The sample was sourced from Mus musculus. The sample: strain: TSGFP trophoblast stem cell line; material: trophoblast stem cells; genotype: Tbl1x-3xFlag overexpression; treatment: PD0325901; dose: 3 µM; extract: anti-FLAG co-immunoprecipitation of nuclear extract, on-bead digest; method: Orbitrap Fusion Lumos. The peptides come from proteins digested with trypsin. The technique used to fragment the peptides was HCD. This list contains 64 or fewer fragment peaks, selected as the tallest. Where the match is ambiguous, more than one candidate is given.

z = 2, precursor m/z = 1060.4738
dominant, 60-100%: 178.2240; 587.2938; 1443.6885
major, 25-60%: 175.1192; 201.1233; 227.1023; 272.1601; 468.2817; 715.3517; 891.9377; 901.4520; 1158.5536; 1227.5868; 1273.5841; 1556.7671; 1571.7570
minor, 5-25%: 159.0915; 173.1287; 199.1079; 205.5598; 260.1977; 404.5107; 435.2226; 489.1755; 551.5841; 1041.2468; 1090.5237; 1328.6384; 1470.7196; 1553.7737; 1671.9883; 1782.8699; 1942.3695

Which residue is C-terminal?
Arginine [R].

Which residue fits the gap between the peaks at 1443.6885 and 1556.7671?
The difference is 113.0786, which corresponds to leucine or isoleucine (L/I), residue mass 113.0841.

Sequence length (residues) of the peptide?
Number of residues: 18.

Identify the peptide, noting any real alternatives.
C(mmts)STPELGLDEQSVQPWER
Certainty: high, 99%
Other contenders: n/a

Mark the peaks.
175.12 [y_1] | 587.29 [y_4] | 715.35 [y_5] | 901.45 [y_7] | 1158.55 [y_9] | 1273.58 [y_10] | 1443.69 [y_12] | 1556.77 [y_13] | 1782.87 [y_15] | 891.94 [y_15^2] | 199.11 [int TP] | 227.10 [int PE] | 159.09 [imm(W)]

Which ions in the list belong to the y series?
y1, y4, y5, y7, y9, y10, y12, y13 and y15.